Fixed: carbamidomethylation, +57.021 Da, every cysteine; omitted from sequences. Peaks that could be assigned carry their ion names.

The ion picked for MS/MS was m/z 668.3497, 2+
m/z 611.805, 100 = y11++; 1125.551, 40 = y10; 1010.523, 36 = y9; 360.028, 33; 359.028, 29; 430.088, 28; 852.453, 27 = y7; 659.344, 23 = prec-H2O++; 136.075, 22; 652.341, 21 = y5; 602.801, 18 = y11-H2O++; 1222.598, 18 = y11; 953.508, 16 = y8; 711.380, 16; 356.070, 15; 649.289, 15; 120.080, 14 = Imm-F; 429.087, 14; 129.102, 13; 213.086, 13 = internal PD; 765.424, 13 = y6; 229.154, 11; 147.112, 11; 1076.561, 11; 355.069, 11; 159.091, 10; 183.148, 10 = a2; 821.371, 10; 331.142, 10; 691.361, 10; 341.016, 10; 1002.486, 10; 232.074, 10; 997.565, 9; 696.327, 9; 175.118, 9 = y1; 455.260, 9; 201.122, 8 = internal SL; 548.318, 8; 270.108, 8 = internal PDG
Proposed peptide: LPDGTSLTQTFR - 99%
Modified residues: none; Molecular formula: C58H94N16O20; Monoisotopic mass: 1334.6830 Da; Error: +1.4 ppm; Backbone bonds with an ion: 8 of 11; Source protein: UBX domain-containing protein 1 (UBXN1, Q04323); Position in protein: 220-231; Taxon: Homo sapiens; Measured neutral mass: 1334.685 Da; Order taken from the database: T8-F11

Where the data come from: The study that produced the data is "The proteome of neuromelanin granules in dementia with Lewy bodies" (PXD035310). The sample was obtained from Homo sapiens. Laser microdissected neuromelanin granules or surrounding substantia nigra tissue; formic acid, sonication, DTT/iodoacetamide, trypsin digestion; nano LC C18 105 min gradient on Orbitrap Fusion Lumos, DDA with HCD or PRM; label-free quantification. The peptides result from digestion with trypsin. Instrument: Orbitrap Fusion Lumos (fragmentation by HCD).